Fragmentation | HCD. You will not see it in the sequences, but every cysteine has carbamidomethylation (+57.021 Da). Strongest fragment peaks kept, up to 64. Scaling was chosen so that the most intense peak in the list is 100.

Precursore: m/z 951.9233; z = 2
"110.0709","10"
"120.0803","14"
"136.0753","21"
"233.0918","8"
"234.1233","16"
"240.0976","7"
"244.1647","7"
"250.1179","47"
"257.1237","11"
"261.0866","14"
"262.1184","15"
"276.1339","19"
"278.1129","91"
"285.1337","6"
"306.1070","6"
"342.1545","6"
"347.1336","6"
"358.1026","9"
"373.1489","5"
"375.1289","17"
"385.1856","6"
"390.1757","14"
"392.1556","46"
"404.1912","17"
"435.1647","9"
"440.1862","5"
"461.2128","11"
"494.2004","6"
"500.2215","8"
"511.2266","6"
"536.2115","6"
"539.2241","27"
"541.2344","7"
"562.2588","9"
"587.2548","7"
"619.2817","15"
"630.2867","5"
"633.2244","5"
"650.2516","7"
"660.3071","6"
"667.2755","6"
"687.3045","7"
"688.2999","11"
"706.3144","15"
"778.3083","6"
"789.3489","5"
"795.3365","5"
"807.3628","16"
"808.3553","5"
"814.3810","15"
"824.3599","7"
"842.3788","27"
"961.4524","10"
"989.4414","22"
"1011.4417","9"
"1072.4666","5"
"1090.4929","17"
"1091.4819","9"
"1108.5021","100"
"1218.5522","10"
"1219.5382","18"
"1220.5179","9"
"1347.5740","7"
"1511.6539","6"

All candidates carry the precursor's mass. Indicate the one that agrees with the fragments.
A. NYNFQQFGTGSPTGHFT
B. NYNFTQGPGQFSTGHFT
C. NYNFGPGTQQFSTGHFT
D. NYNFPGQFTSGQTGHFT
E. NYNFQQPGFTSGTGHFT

E. Matches among the b and y ions: 10 for A, 6 for B, 6 for C, 6 for D and 13 for E.

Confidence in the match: almost certain
Peak annotations: 404.1912: y3 | 461.2128: y4 | 562.2588: y5 | 619.2817: y6 | 706.3144: y7 | 807.3628: y8 | 1011.4417: y10 | 1108.5021: y11 | 278.1129: b2 | 392.1556: b3 | 539.2241: b4 | 667.2755: b5 | 795.3365: b6 | 688.2999: y7-H2O | 789.3489: y8-H2O | 1090.4929: y11-H2O | 1218.5522: y12-H2O | 1219.5382: y12-NH3 | 261.0866: b2-NH3 | 375.1289: b3-NH3 | 650.2516: b5-NH3 | 778.3083: b6-NH3 | 250.1179: a2 | 511.2266: a4 | 234.1233: NF-CO internal | 257.1237: QQ internal | 262.1184: NF internal | 276.1339: FQ internal | 285.1337: HF internal | 342.1545: GHF internal | 390.1757: NFQ internal | 110.0709: imm H | 120.0803: imm F | 136.0753: imm Y